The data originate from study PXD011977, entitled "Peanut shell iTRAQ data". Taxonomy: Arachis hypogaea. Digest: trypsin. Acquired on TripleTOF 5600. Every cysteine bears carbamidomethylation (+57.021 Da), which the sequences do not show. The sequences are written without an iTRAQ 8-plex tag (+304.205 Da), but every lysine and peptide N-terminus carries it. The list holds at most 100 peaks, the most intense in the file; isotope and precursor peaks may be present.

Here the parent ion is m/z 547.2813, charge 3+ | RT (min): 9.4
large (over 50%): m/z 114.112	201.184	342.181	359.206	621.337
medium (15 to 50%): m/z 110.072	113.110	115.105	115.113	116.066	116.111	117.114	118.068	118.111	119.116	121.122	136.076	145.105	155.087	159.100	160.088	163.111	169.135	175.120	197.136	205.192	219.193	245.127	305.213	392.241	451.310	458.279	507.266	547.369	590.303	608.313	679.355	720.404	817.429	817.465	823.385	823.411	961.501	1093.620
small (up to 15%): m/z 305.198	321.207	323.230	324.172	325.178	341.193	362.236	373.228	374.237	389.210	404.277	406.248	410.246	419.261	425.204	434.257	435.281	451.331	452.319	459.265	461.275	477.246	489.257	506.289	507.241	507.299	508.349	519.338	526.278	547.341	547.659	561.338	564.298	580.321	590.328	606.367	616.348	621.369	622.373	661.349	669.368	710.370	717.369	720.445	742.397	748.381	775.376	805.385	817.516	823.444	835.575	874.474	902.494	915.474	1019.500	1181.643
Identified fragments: 113.110 reporter ion, 114.112 reporter ion, 115.105 reporter ion, 115.113 reporter ion, 116.111 reporter ion, 117.114 reporter ion, 118.111 reporter ion, 119.116 reporter ion, 121.122 reporter ion, 136.076 immonium Y, 175.120 y1, 245.127 y2-NH3, 305.213 intact tag, 341.193 y3-H2O, 342.181 y3-NH3, 359.206 y3, 392.241 b1, 458.279 y4, 489.257 b2-H2O, 507.266 b2, 580.321 a3, 590.303 b3-H2O, 608.313 b3, 621.337 y5, 661.349 b4-H2O, 679.355 b4, 720.404 y6, 748.381 b5-H2O, 805.385 b6-H2O, 817.465 y7, 823.411 b6, 874.474 y8, 961.501 y9
Sequence: SN[+0.9840]TASGPVYVPSR
Match confidence: confident, 98%
Alternatives: n/a
Monoisotopic mass: 1638.8520 Da
Backbone bonds with an ion: 11 of 12
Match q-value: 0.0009
Protein's organism: Arachis hypogaea
Measured neutral mass: 1638.822 Da